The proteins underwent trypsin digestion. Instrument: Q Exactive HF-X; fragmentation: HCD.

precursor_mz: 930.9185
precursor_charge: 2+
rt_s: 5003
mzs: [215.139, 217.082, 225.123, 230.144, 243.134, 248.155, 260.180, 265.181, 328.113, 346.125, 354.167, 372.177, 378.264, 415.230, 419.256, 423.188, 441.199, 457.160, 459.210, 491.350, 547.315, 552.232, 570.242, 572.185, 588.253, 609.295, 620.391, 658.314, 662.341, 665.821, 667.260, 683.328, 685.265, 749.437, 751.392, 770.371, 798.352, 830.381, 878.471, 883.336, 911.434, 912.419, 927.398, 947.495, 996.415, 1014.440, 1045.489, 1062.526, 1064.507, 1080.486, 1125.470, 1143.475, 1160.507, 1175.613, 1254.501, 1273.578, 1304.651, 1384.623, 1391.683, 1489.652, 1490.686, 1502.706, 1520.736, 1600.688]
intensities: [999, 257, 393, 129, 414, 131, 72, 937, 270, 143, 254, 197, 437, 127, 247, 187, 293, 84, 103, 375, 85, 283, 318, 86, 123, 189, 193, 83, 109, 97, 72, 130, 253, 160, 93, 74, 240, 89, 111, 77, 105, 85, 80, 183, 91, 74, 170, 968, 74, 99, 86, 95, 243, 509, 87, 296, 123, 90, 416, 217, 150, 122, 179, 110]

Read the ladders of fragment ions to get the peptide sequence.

Since the precursor at m/z 930.9185 has charge 2+, its neutral mass is 1859.822 Da.

Starting from water plus a proton (19.018), the y series reads from the C-terminus:
y? 265.181: +246.163 = a gap (residues unknown)
y? 378.264: +113.083 = L/I
y? 491.350: +113.086 = L/I
y? 620.391: +129.041 = E
y? 749.437: +129.046 = E
y? 878.471: +129.034 = E
y? 1045.489: +167.018 = S(+79.97)
y? 1160.507: +115.018 = D
y? 1273.578: +113.071 = L/I
y? 1489.652: +216.074 = a mass that would fit D + T, or E + S
Between the last y ion and the whole peptide (MH+): 371.18 = a gap (residues unknown)

b series (read from the N-terminus; start 1.007, a proton):
b2 243.134: +242.127 = a mass that would fit E + L/I, or K + N
b3 372.177: +129.043 = E
b4 459.210: +87.033 = S
b5 588.253: +129.043 = E

These singly charged ions give only part of the sequence: [gap 242.127]ESELDS[+79.9663]EEELL[gap 246.163]. Mass does not tell L from I, so L stands for either.

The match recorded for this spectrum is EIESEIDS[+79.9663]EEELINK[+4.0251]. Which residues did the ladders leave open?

The gap of 242.127 is EI, calculated 242.127.
The gap of 246.163 is NK[+4.0251], calculated 246.163.
The whole peptide comes to 1859.823 Da, against 1859.822 measured.

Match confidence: very high
Assignments:
215.139: a(2)
217.082: int. ES
225.123: b(2)-18
243.134: b(2)
248.155: y(2)-17
265.181: y(2)
328.113: int. ESE-18
346.125: int. ESE
354.167: b(3)-18
372.177: b(3)
378.264: y(3)
441.199: b(4)-18
459.210: b(4)
491.350: y(4)
570.242: b(5)-18
588.253: b(5)
620.391: y(5)
683.328: b(6)-18
749.437: y(6)
798.352: b(7)-18
878.471: y(7)
947.495: y(8)-98
1014.440: b(9)-98
1045.489: y(8)
1062.526: y(9)-98
1143.475: b(10)-98
1160.507: y(9)
1175.613: y(10)-98
1273.578: y(10)
1304.651: y(11)-98
1384.623: y(11)-18
1391.683: y(12)-98
1489.652: y(12)
1520.736: y(13)-98
1600.688: y(13)-18